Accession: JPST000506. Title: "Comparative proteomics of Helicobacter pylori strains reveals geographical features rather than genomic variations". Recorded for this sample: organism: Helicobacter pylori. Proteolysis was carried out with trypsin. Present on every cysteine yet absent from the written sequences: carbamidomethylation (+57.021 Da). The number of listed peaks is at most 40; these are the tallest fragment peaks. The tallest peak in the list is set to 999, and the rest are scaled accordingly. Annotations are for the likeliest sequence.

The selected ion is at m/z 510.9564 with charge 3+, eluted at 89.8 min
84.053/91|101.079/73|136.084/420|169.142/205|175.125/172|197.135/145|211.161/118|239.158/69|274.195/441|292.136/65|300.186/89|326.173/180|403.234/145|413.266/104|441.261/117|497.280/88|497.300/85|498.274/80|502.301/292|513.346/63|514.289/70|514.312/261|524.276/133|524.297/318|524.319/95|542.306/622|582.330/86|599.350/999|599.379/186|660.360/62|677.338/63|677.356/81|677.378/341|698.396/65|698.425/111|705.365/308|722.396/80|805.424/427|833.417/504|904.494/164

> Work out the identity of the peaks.
- int PVE, 326.173
- y3, 403.234
- a5, 413.266
- b5, 441.261
- y4, 502.301
- a6, 514.312
- b6-H2O, 524.297
- b6, 542.306
- y5-NH3, 582.330
- y5, 599.350
- a7, 677.378
- y6, 698.425
- b7, 705.365
- b8, 833.417

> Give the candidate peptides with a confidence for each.
  RVGGATYQVPVEVR | 99%

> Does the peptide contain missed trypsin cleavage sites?
Missed sites: 1, after R1.

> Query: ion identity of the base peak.
m/z 599.350 is assigned as y5, that is, the last 5 residues (PVEVR), charge 1+.